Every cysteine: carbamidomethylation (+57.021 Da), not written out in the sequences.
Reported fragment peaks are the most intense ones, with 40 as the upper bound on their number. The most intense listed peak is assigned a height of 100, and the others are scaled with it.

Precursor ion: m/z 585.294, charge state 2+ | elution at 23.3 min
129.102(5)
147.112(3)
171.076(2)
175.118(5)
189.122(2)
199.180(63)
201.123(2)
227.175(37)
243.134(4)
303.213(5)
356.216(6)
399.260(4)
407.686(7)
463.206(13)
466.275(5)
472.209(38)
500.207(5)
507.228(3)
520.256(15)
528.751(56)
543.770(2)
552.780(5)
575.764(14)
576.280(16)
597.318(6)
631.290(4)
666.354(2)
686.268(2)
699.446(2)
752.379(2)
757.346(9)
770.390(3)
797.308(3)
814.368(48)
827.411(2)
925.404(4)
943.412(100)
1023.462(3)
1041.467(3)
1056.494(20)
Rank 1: ILEGCMYRK, near certain, 99%
Molecular formula: C50H84N14O14S2
Calculated monoisotopic mass: 1168.5733 Da
Observed mass: 1168.573 Da
Identified fragments: 129.102 y1-H2O+; 147.112 y1+; 199.180 a2+; 227.175 b2+; 243.134 internal LE; 303.213 y2+; 356.216 b3+; 407.686 y6++; 463.206 y7-H2O++; 466.275 y3+; 472.209 y7++; 528.751 y8++; 597.318 y4+; 757.346 y5+; 814.368 y6+; 925.404 y7-H2O+; 943.412 y7+; 1023.462 b8+; 1056.494 y8+

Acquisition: Sample conditions: run type: standard. Precursor fragmentation: HCD. Material: synthetic peptides.